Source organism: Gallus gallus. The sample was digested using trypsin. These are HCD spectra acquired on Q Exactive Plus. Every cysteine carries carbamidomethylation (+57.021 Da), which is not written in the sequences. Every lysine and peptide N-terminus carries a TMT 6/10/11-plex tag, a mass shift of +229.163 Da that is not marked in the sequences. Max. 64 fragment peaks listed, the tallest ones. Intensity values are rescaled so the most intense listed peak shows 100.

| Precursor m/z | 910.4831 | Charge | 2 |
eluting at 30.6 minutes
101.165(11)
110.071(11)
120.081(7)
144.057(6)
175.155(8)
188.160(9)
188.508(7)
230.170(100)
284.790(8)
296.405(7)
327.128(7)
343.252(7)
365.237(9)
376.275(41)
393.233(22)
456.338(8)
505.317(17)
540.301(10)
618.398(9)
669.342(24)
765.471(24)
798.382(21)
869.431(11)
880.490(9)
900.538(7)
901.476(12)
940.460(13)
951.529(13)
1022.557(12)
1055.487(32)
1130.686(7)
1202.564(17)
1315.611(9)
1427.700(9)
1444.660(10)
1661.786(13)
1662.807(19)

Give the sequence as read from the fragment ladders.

Precursor m/z 910.4831, charge 2+, neutral mass 1818.952 Da.

Stepping through the y ions from the C-terminus, beginning from water plus a proton (19.018):
y1 376.275: +357.257 = K(+229.16)
y2 505.317: +129.042 = E
y3 618.398: +113.081 = L/I
y4 765.471: +147.073 = F
y5 880.490: +115.019 = D
y6 951.529: +71.039 = A
y7 1022.557: +71.028 = A
y? 1427.700: +405.143 = unidentified residues
Spacing between the final y ion and MH+: 392.26 = Y with the terminal +229.16

b-ion series, N-terminus onward, starting at 1.007 (a proton):
b1 393.233: +392.226 = Y with the terminal +229.16
b2 540.301: +147.068 = F
b3 669.342: +129.041 = E
b4 798.382: +129.040 = E
b5 869.431: +71.049 = A
b6 940.460: +71.029 = A
b7 1055.487: +115.027 = D
b8 1202.564: +147.077 = F
The last b ion falls 599.38 short of MH+ minus water, which corresponds to unidentified residues

The assignment is YFEEAADFIEK, and calculation gives its mass as 1818.945 Da. Telling L from I takes more than these masses.

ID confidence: near certain, 99%
Assignments: 120.081 is immonium F | 230.170 is tag ion | 365.237 is a(1)+ | 376.275 is y(1)+ | 393.233 is b(1)+ | 505.317 is y(2)+ | 540.301 is b(2)+ | 618.398 is y(3)+ | 669.342 is b(3)+ | 765.471 is y(4)+ | 798.382 is b(4)+ | 869.431 is b(5)+ | 880.490 is y(5)+ | 901.476 is prec-H2O++ | 940.460 is b(6)+ | 951.529 is y(6)+ | 1022.557 is y(7)+ | 1055.487 is b(7)+ | 1202.564 is b(8)+ | 1427.700 is y(10)+ | 1444.660 is b(10)+